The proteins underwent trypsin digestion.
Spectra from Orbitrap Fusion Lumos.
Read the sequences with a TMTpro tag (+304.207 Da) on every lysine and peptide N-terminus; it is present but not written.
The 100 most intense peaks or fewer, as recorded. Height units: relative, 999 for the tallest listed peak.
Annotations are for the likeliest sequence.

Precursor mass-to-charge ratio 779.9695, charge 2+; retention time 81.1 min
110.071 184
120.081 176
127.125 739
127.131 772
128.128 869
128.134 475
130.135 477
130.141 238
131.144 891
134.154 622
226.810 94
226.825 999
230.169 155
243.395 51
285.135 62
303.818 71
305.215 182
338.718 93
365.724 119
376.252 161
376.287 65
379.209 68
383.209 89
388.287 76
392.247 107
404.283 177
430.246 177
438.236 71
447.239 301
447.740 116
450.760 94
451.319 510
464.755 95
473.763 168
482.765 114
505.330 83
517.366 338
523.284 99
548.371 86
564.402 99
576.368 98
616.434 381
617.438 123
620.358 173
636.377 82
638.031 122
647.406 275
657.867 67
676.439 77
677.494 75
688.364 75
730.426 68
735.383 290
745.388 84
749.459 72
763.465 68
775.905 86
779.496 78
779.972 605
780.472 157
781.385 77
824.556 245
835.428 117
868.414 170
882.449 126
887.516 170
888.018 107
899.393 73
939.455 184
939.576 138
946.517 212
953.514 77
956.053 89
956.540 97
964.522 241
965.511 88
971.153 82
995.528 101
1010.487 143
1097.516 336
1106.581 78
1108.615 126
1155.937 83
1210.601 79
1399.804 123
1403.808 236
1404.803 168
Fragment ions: 120.081 (immonium F) | 127.125 (tag reporter) | 127.131 (tag reporter) | 128.128 (tag reporter) | 128.134 (tag reporter) | 130.135 (tag reporter) | 130.141 (tag reporter) | 131.144 (tag reporter) | 134.154 (tag reporter) | 305.215 (intact tag) | 392.247 (b1) | 451.319 (y1) | 505.330 (b2) | 564.402 (y2) | 620.358 (b3) | 677.494 (y3) | 735.383 (b4) | 779.972 (parent 2+) | 780.472 (parent 2+ isotope) | 824.556 (y4) | 882.449 (b5) | 939.576 (y5) | 995.528 (b6) | 1108.615 (b7)
Candidates, best first:
- SLDDFLIK - 99%
Precursor mass error: -1.2 ppm
Matched intensity: 48%
Bonds covered: 7 of 7
Order taken from the database: none